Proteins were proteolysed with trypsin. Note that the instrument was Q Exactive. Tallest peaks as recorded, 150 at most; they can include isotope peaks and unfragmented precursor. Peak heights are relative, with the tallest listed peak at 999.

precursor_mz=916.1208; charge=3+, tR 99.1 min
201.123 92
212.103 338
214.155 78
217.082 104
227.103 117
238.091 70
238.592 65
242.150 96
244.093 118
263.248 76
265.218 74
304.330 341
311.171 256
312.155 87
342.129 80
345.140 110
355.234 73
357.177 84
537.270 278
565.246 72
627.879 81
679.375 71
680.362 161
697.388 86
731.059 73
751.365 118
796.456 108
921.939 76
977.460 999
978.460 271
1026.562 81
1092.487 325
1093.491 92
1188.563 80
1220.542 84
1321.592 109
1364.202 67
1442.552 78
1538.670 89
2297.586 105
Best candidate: QLIDQVVQTALSETQDPEDVSCTVK (prob. 90%)
Modifications: none
Chemical formula: C115H192N30O45S
Calculated monoisotopic mass: 2745.3379 Da
Precursor error: +1.0 ppm
Neutral mass: 2745.341 Da
Stretches of unproven order: Q1-L2, D4-V6, Q8-E13, P17-E18, D19-V20, S21-K25
Assigned peaks: 201.12: int(LS), 214.16: a2, 217.08: int(SE), 227.10: int(PE), 242.15: b2, 244.09: int(DQ), 342.13: int(DPE), 345.14: int(TQD), 355.23: b3, 357.18: int(IDQ), 537.27: y5, 679.38: b6-H2O, 680.36: b6-NH3, 697.39: b6, 751.37: y7, 796.46: b7, 977.46: y9, 978.46: y9 isotope, 1092.49: y10, 1093.49: y10 isotope, 1220.54: y11, 1321.59: y12